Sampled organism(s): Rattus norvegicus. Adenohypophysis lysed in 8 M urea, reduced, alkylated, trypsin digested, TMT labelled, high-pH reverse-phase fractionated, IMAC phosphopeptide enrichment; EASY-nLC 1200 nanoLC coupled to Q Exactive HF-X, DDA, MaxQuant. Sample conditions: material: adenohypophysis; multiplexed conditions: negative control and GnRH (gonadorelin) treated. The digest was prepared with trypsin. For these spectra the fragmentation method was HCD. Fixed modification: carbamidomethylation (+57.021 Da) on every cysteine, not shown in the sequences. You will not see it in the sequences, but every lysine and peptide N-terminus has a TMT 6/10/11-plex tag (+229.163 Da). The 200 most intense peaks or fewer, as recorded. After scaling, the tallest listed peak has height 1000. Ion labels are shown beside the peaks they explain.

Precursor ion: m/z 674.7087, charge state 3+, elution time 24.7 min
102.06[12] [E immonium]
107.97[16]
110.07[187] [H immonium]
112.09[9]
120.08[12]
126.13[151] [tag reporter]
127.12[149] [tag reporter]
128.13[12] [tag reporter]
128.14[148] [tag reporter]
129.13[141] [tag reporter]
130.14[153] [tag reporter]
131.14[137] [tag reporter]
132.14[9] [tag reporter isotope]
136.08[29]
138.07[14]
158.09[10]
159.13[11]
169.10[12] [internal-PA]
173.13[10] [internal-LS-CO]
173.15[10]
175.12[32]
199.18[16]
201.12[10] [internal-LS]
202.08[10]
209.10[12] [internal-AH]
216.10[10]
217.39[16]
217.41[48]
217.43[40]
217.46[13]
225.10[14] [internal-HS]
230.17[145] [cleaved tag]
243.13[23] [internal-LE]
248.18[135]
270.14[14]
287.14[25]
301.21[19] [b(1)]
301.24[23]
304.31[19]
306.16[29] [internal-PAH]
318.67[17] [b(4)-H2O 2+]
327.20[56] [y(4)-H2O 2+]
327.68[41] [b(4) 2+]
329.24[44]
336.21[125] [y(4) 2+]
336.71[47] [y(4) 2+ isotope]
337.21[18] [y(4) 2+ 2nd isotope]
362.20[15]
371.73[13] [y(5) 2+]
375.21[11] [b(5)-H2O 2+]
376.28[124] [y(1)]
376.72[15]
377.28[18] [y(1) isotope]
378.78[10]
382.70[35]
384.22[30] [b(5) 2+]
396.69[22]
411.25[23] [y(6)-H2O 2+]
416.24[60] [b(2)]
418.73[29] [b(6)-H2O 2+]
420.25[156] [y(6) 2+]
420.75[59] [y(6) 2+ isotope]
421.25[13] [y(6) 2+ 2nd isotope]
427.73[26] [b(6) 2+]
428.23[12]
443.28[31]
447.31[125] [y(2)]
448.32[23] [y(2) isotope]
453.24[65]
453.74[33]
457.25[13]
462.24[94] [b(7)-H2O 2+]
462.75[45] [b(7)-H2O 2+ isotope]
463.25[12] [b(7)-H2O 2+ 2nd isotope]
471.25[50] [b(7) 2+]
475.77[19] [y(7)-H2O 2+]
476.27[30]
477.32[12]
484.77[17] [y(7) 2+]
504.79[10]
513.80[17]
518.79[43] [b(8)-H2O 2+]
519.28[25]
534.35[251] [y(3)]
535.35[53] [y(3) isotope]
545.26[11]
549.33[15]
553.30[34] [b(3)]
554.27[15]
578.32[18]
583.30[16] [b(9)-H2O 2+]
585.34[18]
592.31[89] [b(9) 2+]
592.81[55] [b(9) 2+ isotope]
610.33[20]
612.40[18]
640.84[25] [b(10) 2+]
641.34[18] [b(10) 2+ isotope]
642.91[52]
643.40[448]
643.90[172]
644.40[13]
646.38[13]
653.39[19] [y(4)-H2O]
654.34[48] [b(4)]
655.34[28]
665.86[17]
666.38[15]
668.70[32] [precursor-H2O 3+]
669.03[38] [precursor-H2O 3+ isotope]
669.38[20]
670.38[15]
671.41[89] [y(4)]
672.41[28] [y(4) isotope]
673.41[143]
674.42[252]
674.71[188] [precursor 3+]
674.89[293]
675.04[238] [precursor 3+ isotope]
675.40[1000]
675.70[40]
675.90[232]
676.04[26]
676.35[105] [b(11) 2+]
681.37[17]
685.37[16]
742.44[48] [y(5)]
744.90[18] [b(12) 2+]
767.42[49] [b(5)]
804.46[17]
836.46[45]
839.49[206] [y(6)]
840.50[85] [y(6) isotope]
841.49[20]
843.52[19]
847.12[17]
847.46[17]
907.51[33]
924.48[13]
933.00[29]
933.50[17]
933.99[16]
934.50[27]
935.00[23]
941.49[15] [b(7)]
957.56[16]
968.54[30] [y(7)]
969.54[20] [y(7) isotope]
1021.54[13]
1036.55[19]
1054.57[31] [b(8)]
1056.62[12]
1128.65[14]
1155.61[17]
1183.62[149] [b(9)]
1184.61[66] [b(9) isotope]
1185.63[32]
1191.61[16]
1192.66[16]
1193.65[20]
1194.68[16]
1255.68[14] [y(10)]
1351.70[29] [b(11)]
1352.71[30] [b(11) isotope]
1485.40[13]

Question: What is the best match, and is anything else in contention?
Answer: ADHTLSSLEPAHSAK
Certainty: 99%

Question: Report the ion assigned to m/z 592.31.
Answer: m/z 592.31 corresponds to b(9) 2+, i.e. the first 9 residues (ADHTLSSLE), charge 2+.

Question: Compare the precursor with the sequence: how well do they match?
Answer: Error in ppm: +4.7 (calculated m/z 674.7055).